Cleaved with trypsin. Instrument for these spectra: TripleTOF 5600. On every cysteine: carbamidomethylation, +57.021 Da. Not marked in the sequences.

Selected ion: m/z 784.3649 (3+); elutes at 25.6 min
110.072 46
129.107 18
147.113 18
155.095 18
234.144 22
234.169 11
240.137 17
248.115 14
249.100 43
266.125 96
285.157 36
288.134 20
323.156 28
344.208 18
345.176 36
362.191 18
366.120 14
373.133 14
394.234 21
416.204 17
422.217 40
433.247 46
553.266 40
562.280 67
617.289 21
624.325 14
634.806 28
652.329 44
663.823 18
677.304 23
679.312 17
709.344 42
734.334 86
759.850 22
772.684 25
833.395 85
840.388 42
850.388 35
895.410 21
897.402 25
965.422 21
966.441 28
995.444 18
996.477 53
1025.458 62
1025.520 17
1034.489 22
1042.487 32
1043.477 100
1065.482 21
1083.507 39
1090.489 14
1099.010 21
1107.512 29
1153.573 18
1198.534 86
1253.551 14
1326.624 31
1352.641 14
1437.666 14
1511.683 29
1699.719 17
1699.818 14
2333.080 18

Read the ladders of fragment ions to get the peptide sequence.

The precursor at m/z 784.3649, charge 3+, has a neutral mass of 2350.073 Da.

In the y series, reading runs from the C-terminus and begins at water plus a proton (19.018):
y1 147.113: +128.095 = K
y2 234.144: +87.031 = S
y4 433.247: +199.103 = a gap (could be A + Q, in either order)
y5 562.280: +129.033 = E
y6 677.304: +115.024 = D
y7 734.334: +57.030 = G
y8 833.395: +99.061 = V
y9 996.477: +163.082 = Y
y10 1083.507: +87.030 = S
y11 1198.534: +115.027 = D
y12 1326.624: +128.090 = K
Intact peptide (MH+) less the final y ion: 1024.46 = a gap that this step does not resolve

Beginning at a proton (1.007), read the b ions from the N-terminus:
b2 266.125: +265.118 = a gap (could be H + Q, in either order)
b 422.217: +156.092 = a gap (could be R, or G + V, in either order)
b 553.266: +131.049 = M
b 652.329: +99.063 = V
b 709.344: +57.015 = G
b 840.388: +131.044 = M
b 897.402: +57.014 = G
b 1025.458: +128.056 = Q

From these steps alone: [gap 265.118][gap 156.092]MVGMGQKDSYVGDE[gap 199.103]SK.

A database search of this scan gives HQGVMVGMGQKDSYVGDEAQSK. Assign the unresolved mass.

265.118 Da is HQ, whose residues add up to 265.117.
156.092 Da is GV, whose residues add up to 156.090.
199.103 Da is AQ, whose residues add up to 199.096.
Its calculated mass is 2350.068 Da, and the precursor gives 2350.073.

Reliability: 99%
Annotated peaks: 147.113 = y(1) | 234.144 = y(2) | 433.247 = y(4) | 562.280 = y(5) | 677.304 = y(6) | 734.334 = y(7) | 833.395 = y(8) | 996.477 = y(9) | 1083.507 = y(10) | 1198.534 = y(11) | 1326.624 = y(12) | 663.823 = y(12)²⁺ | 1511.683 = y(14) | 850.388 = y(16)²⁺ | 965.422 = y(18)²⁺ | 1043.477 = y(20)²⁺ | 1107.512 = y(21)²⁺ | 266.125 = b(2) | 422.217 = b(4) | 553.266 = b(5) | 652.329 = b(6) | 709.344 = b(7) | 840.388 = b(8) | 897.402 = b(9) | 1025.458 = b(10) | 1153.573 = b(11) | 634.806 = b(12)²⁺ | 759.850 = b(14)²⁺ | 895.410 = b(17)²⁺ | 995.444 = b(19)²⁺ | 345.176 = y(3)-NH3 | 1065.482 = y(10)-H2O | 1437.666 = y(13)-NH3 | 1034.489 = y(20)-H2O²⁺ | 1099.010 = y(21)-NH3²⁺ | 248.115 = b(2)-H2O | 249.100 = b(2)-NH3 | 285.157 = internal-QGV | 110.072 = imm. H